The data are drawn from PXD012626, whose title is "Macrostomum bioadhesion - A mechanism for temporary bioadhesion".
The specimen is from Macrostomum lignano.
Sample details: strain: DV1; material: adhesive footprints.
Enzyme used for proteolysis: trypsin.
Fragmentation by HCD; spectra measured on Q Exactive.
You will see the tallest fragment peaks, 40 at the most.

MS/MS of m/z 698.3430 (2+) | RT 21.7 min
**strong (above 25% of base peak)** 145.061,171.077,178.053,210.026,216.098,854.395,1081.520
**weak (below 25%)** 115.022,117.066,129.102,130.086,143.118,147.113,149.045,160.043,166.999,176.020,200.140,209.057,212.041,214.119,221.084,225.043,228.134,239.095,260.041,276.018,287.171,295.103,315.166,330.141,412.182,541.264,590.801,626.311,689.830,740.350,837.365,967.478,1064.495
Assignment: SGAVNLNNC(cam)RYK (99%)
Modifications: carbamidomethylation on C9 | Intensity explained: 52% | Cleavages seen: 8 of 11 | Neutral mass: 1394.671 Da
Peaks accounted for: 216.098 is b3; 145.061 is b2; 1081.520 is y8; 854.395 is y6; 287.171 is a4; 967.478 is y7; 315.166 is b4; 541.264 is y8(2+); 129.102 is y1-H2O; 117.066 is a2; 1064.495 is y8-NH3; 214.119 is internal VN; 412.182 is b5-NH3; 590.801 is y9(2+); 689.830 is precursor-NH3(2+); 626.311 is y4; 147.113 is y1; 130.086 is y1-NH3; 740.350 is y5; 837.365 is y6-NH3; 200.140 is internal NL-CO; 228.134 is internal NL